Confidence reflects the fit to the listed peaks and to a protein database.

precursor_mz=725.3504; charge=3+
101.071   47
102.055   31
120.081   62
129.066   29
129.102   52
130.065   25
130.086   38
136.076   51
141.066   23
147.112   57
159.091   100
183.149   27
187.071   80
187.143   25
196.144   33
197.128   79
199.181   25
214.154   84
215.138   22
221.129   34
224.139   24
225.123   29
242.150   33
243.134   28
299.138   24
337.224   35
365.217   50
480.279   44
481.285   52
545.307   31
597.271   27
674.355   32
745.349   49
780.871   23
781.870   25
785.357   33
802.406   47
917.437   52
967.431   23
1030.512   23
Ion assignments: {"a(1)": 101.07, "immonium E": 102.06, "int AG": 129.07, "y(1)-H2O": 129.10, "y(1)-NH3": 130.09, "y(1)": 147.11, "immonium W": 159.09, "int GE": 187.07, "a(2)": 214.15, "int Q(+0.98)L-CO": 215.14, "b(2)-H2O": 224.14, "b(2)-NH3": 225.12, "b(2)": 242.15, "int Q(+0.98)L": 243.13, "y(5)": 545.31, "b(5)-NH3": 597.27, "y(6)": 674.36, "y(13)++": 745.35, "y(14)++": 780.87, "y(7)": 802.41, "y(8)": 917.44, "y(9)": 1030.51}
Shortlist:
- QLGEWAGLC(+57.02)Q(+0.98)LDQEGNARK | medium
- QLGEWAGLC(+57.02)QLDQEGNARK as its M+1 isotope | very low
Protein match: 40S ribosomal protein S12 (DASC09_016530, A0AAV5QHS4)
Precursor neutral mass: 2173.029 Da

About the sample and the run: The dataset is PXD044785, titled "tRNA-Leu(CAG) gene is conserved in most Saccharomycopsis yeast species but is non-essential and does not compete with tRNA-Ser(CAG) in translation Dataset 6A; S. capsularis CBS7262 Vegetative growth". This one is from Saccharomycopsis capsularis. The study asks whether the conserved tRNA-Leu(CAG) gene in Saccharomycopsis yeasts causes CUG codons to be translated as leucine, particularly during sporulation. This dataset profiles the proteome of vegetatively grown S. capsularis CBS7262. One sample was analysed as a fractionated digest and as a whole cell lysate, to check CUG codon translation by mass spectrometry. Experimental condition: strain: CBS7262; material: cells; time: vegetative growth, 3 days; medium: YPD agar. The proteins had been digested by trypsin. Acquired on Q Exactive with HCD.